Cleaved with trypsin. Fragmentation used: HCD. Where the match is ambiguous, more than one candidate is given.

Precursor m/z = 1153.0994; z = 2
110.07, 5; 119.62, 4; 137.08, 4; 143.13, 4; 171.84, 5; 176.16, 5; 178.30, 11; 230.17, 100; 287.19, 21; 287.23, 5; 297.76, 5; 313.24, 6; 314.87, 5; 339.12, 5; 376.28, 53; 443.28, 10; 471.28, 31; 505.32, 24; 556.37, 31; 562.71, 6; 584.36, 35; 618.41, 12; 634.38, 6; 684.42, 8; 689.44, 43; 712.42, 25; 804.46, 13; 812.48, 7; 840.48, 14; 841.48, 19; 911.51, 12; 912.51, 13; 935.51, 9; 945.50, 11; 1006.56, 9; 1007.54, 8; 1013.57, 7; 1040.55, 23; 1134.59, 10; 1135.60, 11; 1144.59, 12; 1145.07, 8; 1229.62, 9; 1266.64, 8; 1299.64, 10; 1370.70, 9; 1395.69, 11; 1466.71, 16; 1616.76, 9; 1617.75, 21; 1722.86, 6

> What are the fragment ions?
tag ion	230.17
b1	287.19
y1	376.28
a3	443.28
b3	471.28
y2	505.32
a4	556.37
b4	584.36
y3	618.41
a5	684.42
y4	689.44
b5	712.42
y5	804.46
a6	812.48
b6	840.48
b7	911.51
b7 M+1	912.51
y6	935.51
y7	1006.56
b8	1040.55
y9	1134.59
y9 M+1	1135.60
precursor-NH3(2+)	1144.59
b11	1299.64
b12	1370.70
b14	1616.76

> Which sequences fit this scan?
1) [+229.1629]-GPSIQQAEMGAAMDALEK[+229.1629] (0.99)